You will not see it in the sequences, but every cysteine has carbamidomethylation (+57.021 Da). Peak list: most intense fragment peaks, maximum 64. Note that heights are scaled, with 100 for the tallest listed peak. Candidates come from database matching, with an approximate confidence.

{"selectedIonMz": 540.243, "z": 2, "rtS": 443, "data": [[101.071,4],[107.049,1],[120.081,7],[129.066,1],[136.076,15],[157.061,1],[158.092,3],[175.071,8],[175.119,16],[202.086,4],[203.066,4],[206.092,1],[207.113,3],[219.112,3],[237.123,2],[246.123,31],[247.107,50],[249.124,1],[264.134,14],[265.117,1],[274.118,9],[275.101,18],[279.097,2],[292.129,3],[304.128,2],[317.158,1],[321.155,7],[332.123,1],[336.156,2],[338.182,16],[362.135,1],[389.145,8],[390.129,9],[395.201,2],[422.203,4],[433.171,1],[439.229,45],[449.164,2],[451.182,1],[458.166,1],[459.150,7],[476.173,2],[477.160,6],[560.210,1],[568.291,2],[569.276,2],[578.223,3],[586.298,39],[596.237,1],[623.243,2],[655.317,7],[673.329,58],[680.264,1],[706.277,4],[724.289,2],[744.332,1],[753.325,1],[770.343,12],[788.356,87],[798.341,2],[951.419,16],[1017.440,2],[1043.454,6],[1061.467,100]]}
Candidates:
1. QYDSFTYR: secure
Calculated mass: 1078.4720 Da; Matched intensity: 72%; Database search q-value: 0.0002; Observed mass: 1078.471 Da; Residues the ladder does not order: none
Assignments: a1 (101.071), imm(F) (120.081), imm(Y) (136.076), y1-NH3 (158.092), internal DS-CO (175.071), y1 (175.119), internal DS (203.066), internal TY-CO (237.123), internal TY-H2O (247.107), internal FT (249.124), a2 (264.134), internal TY (265.117), b2-H2O (274.118), b2-NH3 (275.101), internal YD (279.097), b2 (292.129), y2-NH3 (321.155), internal SFT (336.156), y2 (338.182), b3-H2O (389.145), b3-NH3 (390.129), y3-NH3 (422.203), y3 (439.229), internal DSFT (451.182), b4-H2O (476.173), b4-NH3 (477.160), y4-H2O (568.291), y4-NH3 (569.276), y4 (586.298), b5-H2O (623.243), y5-H2O (655.317), y5 (673.329), b6-H2O (724.289), y6-H2O (770.343), y6 (788.356), y7 (951.419)

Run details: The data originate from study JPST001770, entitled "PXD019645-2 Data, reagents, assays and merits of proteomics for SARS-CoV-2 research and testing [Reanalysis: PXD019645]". Protease used: trypsin. Instrument: Orbitrap Fusion Lumos.